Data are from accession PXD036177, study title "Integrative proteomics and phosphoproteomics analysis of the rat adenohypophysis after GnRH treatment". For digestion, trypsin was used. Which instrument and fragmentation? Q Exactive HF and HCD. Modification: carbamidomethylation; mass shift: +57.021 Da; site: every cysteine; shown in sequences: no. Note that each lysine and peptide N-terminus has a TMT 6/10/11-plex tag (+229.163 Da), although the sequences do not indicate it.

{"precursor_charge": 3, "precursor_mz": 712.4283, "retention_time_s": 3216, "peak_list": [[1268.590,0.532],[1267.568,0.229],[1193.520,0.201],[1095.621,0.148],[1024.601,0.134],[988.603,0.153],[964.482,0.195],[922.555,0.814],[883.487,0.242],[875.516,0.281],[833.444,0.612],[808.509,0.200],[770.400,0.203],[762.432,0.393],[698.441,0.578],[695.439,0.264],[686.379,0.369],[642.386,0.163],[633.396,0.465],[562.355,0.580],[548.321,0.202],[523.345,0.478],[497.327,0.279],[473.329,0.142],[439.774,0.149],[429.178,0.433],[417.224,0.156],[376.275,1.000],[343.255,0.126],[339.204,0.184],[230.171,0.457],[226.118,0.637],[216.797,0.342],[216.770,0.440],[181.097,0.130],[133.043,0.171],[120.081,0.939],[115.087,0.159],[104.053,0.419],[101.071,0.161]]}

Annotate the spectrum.
Imm-Q = 101.071; intact tag = 230.171; PQL internal = 339.204; y1 = 376.275; b3 = 497.327; y2 = 562.355; y3 = 633.396; y4 = 762.432; b6 = 808.509; y5 = 875.516; b7 = 922.555; y6 = 988.603

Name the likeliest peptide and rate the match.
PGLPTLNPQLLEAWK
Confidence in the match: 0.99
Not ruled out: none in contention

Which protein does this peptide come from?
Zinc finger protein 512B (Zfp512b, A0A8I6AJD9), residues 860 to 874.